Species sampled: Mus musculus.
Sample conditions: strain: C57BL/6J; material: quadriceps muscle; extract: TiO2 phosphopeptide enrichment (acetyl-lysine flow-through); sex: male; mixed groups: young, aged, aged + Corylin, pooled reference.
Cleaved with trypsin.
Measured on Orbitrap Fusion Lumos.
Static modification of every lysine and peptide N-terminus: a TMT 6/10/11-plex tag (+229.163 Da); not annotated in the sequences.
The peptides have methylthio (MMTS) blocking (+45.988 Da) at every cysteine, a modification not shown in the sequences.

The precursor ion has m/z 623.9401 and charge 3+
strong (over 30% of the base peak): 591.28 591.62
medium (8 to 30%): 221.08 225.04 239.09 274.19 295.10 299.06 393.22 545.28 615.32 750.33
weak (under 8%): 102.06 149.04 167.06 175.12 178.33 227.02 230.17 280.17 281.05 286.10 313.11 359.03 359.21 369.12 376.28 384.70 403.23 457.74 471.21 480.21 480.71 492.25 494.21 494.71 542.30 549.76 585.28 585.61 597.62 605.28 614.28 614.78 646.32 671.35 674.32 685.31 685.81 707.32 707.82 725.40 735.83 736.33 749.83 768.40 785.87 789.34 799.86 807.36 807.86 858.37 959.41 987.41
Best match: EADEDS(+79.97)EPEREVR
Probability: 99%
Elemental formula: C69[13C]4H118N20[15N]O34P
Calculated mass: 1868.7992 Da
Mass error: -0.4 ppm
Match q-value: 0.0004
Protein match: Ubiquitin carboxyl-terminal hydrolase 39 (Usp39, Q3TIX9)
Taxon: Mus musculus
Observed mass: 1868.798 Da
Residues whose order the peaks leave open: A2-D3, P8-E9
Fragment ions:
E immonium	102.06
y1	175.12
whole tag	230.17
y2	274.19
y4++	280.17
b1	359.21
y6-NH3++	384.70
y6++	393.22
y3	403.23
y7++	457.74
y8-H3PO4++	492.25
y4-NH3	542.30
b3	545.28
y9-H3PO4++	549.76
prec-H3PO4+++	591.28
y10-H3PO4++	614.28
y10-H3PO4++ M+1	614.78
a4	646.32
y5-NH3	671.35
b4	674.32
b10-H3PO4++	685.31
b10-H3PO4++ M+1	685.81
y12-H3PO4++	707.32
y12-H3PO4++ M+1	707.82
b11-H3PO4++	749.83
y6-NH3	768.40
b5	789.34
b6-H3PO4	858.37
b7-H3PO4	987.41